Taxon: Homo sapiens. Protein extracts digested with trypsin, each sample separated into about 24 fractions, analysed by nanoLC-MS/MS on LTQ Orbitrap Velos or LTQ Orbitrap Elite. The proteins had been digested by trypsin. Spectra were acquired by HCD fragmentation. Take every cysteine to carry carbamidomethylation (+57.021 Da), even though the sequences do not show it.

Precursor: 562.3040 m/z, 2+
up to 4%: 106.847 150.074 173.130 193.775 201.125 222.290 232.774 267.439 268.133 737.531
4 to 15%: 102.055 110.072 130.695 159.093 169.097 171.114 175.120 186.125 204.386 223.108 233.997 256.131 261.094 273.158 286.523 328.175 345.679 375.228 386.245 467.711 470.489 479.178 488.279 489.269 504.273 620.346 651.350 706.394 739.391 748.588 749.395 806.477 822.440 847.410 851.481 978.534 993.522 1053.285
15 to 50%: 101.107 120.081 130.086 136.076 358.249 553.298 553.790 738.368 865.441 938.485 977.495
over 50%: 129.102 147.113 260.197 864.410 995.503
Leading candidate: KGSISFEDLK [0.99]
Monoisotopic mass: 1122.5921 Da
Mass error: +1.2 ppm
Cleavages seen: 8 of 9
Order not fixed by the main ion series: S5-F6
Fragment ions:
mz,ion
101.107,a1
102.055,Imm-E
120.081,Imm-F
129.102,y1-H2O
130.086,y1-NH3
147.113,y1
169.097,b2-NH3
173.130,internal SI-CO
186.125,b2
201.125,internal SI
256.131,b3-NH3
260.197,y2
273.158,b3
358.249,a4
375.228,y3
386.245,b4
479.178,internal SFED
504.273,y4
553.298,precursor-H2O²⁺
553.790,precursor-NH3²⁺
620.346,b6
738.368,y6
749.395,b7
864.410,b8
938.485,y8
977.495,b9
995.503,y9